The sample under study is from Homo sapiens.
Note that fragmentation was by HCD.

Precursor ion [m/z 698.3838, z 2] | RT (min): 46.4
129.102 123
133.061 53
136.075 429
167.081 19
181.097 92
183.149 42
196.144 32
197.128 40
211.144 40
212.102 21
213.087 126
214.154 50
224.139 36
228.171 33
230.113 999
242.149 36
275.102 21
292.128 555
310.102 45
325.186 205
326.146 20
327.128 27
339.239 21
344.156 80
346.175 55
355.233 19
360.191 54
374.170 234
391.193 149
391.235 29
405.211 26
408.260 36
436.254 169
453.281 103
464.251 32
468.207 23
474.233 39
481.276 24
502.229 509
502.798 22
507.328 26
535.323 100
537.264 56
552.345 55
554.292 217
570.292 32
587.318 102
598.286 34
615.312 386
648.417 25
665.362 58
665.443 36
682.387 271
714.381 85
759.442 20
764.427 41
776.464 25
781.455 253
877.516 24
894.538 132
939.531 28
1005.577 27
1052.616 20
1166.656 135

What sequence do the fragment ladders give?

With a charge of 2+, the precursor at m/z 698.3838 amounts to 1394.753 Da as a neutral molecule.

Reading from the C-terminal end, the y series starts at water plus a proton (19.018):
y1 133.061: +114.043 = N
y2 230.113: +97.052 = P
y3 344.156: +114.043 = N
y5 554.292: +210.136 = a gap consistent with L/I + P
y6 682.387: +128.095 = K
y7 781.455: +99.068 = V
y8 894.538: +113.083 = L/I
What remains between the final y ion and the whole peptide (MH+)? 501.22 = a gap, not read here

For the b series, read from the N-terminus and start from a proton (1.007):
b ion 374.170: +373.163 = a gap, not read here
b ion 502.229: +128.059 = Q
b ion 615.312: +113.083 = L/I
b ion 714.381: +99.069 = V
b ion 939.531: +225.150 = a gap consistent with K + P
b ion 1052.616: +113.085 = L/I
b ion 1166.656: +114.040 = N
MH+ less water exceeds the last b ion by 211.09, corresponding to a gap consistent with N + P

Between the cleavages of b 939.531 and y 554.292, by the precursor mass: 97.06 = P

So far the sequence reads <gap 373.163>QLVKPLNPN, with masses in place of the unread parts. I and L are not distinguished.

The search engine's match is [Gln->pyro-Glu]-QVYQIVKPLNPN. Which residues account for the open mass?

373.163 = [Gln->pyro-Glu]-QVY (calculated 373.164)
The whole peptide comes to 1394.756 Da, against 1394.753 measured.

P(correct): 99%
Assigned peaks: y1 = 133.061, imm(Y) = 136.075, internal PL-CO = 183.149, internal PL = 211.144, y2-H2O = 212.102, y2-NH3 = 213.087, internal QI-CO = 214.154, internal VK = 228.171, y2 = 230.113, internal QI = 242.149, internal YQ = 292.128, internal PLN = 325.186, y3-H2O = 326.146, y3-NH3 = 327.128, internal KPL = 339.239, y3 = 344.156, a3 = 346.175, b3 = 374.170, y7++ = 391.235, internal YQI = 405.211, internal KPLN = 453.281, a4 = 474.233, b4 = 502.229, y5-NH3 = 537.264, y5 = 554.292, a5 = 587.318, b5-NH3 = 598.286, b5 = 615.312, y6-NH3 = 665.362, y6 = 682.387, b6 = 714.381, y7-NH3 = 764.427, y7 = 781.455, y8-NH3 = 877.516, y8 = 894.538, b8 = 939.531, y9-NH3 = 1005.577, b9 = 1052.616, b10 = 1166.656